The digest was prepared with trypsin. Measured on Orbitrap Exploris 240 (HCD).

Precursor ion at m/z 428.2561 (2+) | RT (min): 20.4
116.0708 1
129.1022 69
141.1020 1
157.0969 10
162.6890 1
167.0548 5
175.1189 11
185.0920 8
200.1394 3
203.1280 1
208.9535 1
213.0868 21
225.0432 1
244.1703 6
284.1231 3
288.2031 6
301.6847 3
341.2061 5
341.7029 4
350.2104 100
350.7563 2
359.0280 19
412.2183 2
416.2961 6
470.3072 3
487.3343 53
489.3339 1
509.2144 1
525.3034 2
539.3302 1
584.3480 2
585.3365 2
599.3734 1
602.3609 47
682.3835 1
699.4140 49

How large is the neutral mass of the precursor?
Using (m/z − 1.00728) × 2, the mass is 854.498 Da.

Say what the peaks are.
175.1189	y1+
288.2031	y2+
416.2961	y3+
487.3343	y4+
244.1703	y4++
602.3609	y5+
301.6847	y5++
699.4140	y6+
350.2104	y6++
157.0969	b2+
470.3072	y4-NH3+
584.3480	y5-H2O+
585.3365	y5-NH3+
682.3835	y6-NH3+
129.1022	a2+
185.0920	internal PD-CO
200.1394	internal AK
213.0868	internal PD
284.1231	internal PDA
412.2183	internal PDAK
525.3034	internal PDAKI

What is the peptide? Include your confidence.
1. GVPDAKIR	almost certain

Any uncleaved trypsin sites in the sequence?
The missed-cleavage count is 1, with no cut after K6.

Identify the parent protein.
Ribosomal protein uL16-like (RPL10L, Q96L21), residues 25 to 32 (other genes whose proteins hold it: 1).

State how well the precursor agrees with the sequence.
The expected m/z is 428.2560, making the error +0.3 ppm.

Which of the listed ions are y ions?
y1, y2, y3, y4, y5 and y6.